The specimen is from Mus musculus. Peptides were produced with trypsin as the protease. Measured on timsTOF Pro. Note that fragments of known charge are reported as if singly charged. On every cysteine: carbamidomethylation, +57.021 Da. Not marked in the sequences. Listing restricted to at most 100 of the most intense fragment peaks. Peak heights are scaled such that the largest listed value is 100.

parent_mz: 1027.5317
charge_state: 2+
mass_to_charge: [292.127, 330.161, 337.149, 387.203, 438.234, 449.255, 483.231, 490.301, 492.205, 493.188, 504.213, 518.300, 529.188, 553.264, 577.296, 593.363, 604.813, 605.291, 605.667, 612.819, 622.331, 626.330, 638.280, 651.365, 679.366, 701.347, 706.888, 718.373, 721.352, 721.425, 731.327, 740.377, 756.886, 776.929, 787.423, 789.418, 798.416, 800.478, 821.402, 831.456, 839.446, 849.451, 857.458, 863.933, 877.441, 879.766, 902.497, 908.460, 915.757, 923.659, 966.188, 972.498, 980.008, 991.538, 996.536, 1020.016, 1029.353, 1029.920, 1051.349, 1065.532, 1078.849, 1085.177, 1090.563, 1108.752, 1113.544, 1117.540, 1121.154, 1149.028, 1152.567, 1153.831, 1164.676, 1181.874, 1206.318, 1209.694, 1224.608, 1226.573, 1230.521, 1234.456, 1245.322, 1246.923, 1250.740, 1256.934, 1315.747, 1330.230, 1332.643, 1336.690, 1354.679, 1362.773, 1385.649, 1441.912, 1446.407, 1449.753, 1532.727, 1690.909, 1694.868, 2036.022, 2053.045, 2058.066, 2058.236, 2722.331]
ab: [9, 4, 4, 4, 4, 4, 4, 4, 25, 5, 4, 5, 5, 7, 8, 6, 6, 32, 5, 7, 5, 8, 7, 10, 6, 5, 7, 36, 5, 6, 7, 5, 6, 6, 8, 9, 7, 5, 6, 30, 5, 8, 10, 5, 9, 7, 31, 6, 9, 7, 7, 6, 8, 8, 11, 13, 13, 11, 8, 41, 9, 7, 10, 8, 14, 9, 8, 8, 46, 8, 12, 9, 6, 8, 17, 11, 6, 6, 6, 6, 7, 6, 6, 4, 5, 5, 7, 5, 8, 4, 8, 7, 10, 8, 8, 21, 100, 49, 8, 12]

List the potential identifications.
{"AEYQILLASPEVNGFFGAK": "99%"}

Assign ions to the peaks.
626.330,y6
740.377,y7
839.446,y8
1065.532,y10
1152.567,y11
1336.690,y13
1449.753,y14
1690.909,y16
492.205,b4
605.291,b5
718.373,b6
831.456,b7
902.497,b8
701.347,b6-17
972.498,b9-17
577.296,a5

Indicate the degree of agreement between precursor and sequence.
By calculation the m/z is 1027.5333, which means an error of -1.6 ppm.

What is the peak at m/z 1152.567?
At m/z 1152.567: y11, corresponding to the last 11 residues (SPEVNGFFGAK), charge 1+.